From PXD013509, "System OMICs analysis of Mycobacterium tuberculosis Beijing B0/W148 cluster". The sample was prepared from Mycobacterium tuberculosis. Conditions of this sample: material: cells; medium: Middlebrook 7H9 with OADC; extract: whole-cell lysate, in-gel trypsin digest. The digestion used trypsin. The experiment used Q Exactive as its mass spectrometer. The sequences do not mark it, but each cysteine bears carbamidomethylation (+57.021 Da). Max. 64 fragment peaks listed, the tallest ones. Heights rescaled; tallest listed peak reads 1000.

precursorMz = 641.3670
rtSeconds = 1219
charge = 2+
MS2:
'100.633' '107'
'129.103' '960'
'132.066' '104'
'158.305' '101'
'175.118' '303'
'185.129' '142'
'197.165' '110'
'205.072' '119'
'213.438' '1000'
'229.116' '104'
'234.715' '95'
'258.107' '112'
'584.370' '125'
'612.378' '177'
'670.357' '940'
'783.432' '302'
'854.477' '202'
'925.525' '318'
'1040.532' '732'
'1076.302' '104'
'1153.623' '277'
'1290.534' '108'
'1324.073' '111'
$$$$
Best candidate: KLDAALPQAQAR (secure)
Calculated mass: 1280.7201 Da | Error: -0.5 ppm | Share of listed intensity explained: 56% | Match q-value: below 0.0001 | Species: Mycobacterium tuberculosis | Neutral mass: 1280.719 Da | Residues whose order the peaks leave open: P7-A11
Identified fragments: 670.357 [y_6] | 1040.532 [y_10] | 925.525 [y_9] | 175.118 [y_1] | 783.432 [y_7] | 1153.623 [y_11] | 854.477 [y_8] | 612.378 [b_6] | 185.129 [internal AL] | 584.370 [a_6] | 258.107 [internal DAA] | 229.116 [internal LD]